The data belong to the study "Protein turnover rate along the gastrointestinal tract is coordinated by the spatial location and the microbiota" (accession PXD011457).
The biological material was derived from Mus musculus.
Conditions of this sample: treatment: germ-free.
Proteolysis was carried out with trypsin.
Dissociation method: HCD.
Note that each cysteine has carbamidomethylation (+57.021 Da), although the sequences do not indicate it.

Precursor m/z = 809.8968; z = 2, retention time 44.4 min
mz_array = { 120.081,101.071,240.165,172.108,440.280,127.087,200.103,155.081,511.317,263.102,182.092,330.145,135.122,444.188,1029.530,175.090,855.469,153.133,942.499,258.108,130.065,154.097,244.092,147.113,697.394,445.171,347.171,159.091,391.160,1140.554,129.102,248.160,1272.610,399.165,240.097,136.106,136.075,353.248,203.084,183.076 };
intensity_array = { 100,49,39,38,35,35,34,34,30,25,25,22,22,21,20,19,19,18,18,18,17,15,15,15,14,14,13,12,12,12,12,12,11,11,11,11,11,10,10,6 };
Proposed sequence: QAFDQSSGTWASLSK[Label:13C(6)]
Est. probability: 99%
Lower-ranked matches: nothing close
Formula: C64[13C]6H105N19O25; Monoisotopic mass: 1617.7730 Da; Precursor error: +3.7 ppm; Bond coverage: 11 of 14; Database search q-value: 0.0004; Protein: Potassium-transporting ATPase alpha chain 2 (Atp12a, Q9Z1W8); Protein's organism: Mus musculus; Observed mass: 1617.779 Da
Assignments:
a1+ 101.071
immonium F 120.081
y1-H2O+ 135.122
y1-NH3+ 136.106
y1+ 153.133
immonium W 159.091
a2+ 172.108
b2-H2O+ 182.092
b2-NH3+ 183.076
b2+ 200.103
y2+ 240.165
internal DQ 244.092
internal FD 263.102
b3-NH3+ 330.145
b3+ 347.171
y3+ 353.248
internal FDQ 391.160
y4+ 440.280
b4-H2O+ 444.188
b4-NH3+ 445.171
y5+ 511.317
y6+ 697.394
y8+ 855.469
y9+ 942.499
y10+ 1029.530
y11-NH3+ 1140.554
y12+ 1272.610